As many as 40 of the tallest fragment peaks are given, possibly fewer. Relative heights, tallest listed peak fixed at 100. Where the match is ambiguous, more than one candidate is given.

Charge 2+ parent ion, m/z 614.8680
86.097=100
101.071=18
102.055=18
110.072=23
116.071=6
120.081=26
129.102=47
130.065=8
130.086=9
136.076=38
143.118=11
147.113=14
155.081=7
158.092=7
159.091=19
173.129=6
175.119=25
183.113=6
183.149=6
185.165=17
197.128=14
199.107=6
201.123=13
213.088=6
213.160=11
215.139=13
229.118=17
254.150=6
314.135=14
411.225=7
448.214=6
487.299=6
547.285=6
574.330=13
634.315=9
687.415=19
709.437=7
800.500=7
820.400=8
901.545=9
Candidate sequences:
1. LDVTILSPSRK, near certain, 99%
Modified residues: none
Monoisotopic mass: 1227.7187 Da
Precursor mass error: +2.2 ppm
Bond coverage: 7 of 10
Source protein: Filamin-B (FLNB, O75369)
Residues: 977-987
Protein's organism: Homo sapiens
Peak identities: immonium L/I = 86.097, y1-H2O = 129.102, y6 = 687.415, b2 = 229.118, y1 = 147.113, y5 = 574.330, a2 = 201.123, y8 = 901.545, y1-NH3 = 130.086, b4-H2O = 411.225, y7 = 800.500, y4 = 487.299

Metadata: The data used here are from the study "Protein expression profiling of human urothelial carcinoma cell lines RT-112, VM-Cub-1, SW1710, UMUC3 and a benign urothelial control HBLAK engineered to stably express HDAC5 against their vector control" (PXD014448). In terms of species, the sample is from Homo sapiens. Cleaved with trypsin. The peptide ions were fragmented by HCD; the mass spectrometer was Q Exactive.